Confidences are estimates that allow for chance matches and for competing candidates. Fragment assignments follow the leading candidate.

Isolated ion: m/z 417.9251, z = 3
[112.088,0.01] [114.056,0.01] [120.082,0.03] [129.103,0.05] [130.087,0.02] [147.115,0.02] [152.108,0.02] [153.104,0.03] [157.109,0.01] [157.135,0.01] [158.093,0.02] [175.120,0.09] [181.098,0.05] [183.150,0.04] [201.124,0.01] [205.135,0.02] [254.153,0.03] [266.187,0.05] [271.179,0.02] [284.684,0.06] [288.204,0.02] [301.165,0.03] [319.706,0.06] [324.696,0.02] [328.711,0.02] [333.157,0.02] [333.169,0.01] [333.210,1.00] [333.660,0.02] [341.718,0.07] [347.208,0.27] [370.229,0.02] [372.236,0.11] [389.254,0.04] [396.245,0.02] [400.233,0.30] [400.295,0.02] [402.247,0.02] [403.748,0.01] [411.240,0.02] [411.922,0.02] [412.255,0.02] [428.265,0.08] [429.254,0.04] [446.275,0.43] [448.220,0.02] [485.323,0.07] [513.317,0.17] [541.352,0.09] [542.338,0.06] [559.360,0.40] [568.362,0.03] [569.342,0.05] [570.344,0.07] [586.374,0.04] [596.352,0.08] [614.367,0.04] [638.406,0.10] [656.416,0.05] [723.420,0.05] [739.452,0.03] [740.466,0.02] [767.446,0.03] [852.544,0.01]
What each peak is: y1 (175.120) | y2 (288.204) | y3 (389.254) | y4 (446.275) | y5 (559.360) | y6 (656.416) | y6^2 (328.711) | y7 (739.452) | y7^2 (370.229) | y8 (852.544) | b3 (301.165) | b4 (400.233) | b5 (513.317) | b6 (596.352) | b7^2 (347.208) | b8^2 (403.748) | y1-H2O (157.109) | y1-NH3 (158.093) | y2-NH3 (271.179) | y4-H2O (428.265) | y4-NH3 (429.254) | y5-H2O (541.352) | y5-NH3 (542.338) | y6-H2O (638.406) | y6-H2O^2 (319.706) | a4 (372.236) | a5 (485.323) | a6 (568.362) | parent-H2O^3 (411.922) | int T[-18.0106]P-CO (153.104) | int T[-18.0106]P (181.098) | imm. R-NH3 (112.088) | parent-H2O^3 M+1 (412.255)
Peptide: RGSVLT[-18.0106]PLGTLR
Assignment confidence: 75%
Other candidates: other (prob. 25%)
Measured neutral mass: 1250.753 Da

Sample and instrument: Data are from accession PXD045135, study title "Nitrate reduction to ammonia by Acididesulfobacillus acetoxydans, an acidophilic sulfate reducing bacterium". The biological material was derived from Acididesulfobacillus acetoxydans. Experimental condition: strain: DSM 29876; material: cells; medium: anoxic basal medium with glycerol and yeast extract; time: mid-exponential phase; treatment: sulfate as electron acceptor (20 mM sulfate). Proteolytic enzyme: trypsin. Fragment spectra were generated by HCD and measured on Orbitrap Exploris 480.